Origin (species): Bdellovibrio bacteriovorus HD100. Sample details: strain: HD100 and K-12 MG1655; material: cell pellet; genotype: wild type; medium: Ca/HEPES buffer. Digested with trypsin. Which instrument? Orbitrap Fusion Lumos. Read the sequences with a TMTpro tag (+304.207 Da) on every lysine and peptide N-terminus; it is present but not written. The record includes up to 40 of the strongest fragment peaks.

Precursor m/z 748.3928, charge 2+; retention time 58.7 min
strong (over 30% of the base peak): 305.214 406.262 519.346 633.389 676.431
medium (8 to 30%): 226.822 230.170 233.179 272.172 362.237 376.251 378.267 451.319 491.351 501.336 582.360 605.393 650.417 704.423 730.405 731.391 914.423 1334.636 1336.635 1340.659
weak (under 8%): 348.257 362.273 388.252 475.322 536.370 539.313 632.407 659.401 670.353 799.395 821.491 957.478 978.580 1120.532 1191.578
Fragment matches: 451.319 (y1 +K), 582.360 (y2 +M), 1120.532 (y6), 376.251 (b1 +A), 539.313 (b2 +Y), 670.353 (b3 +M), 799.395 (b4 +E), 914.423 (b5 +D), 348.257 (a1), 305.214 (whole tag)
Candidate sequences:
1. AYMEDMK, 90%
PTMs: only the fixed ones | Theoretical neutral mass: 1494.7708 Da | Precursor mass error: +0.2 ppm | Intensity explained: 14% | Bonds covered: 6 of 6 | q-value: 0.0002 | Protein: Uncharacterized protein (Bd3010, Q6MIY4) | Location: 438-444 | Organism: Bdellovibrio bacteriovorus | Neutral mass: 1494.771 Da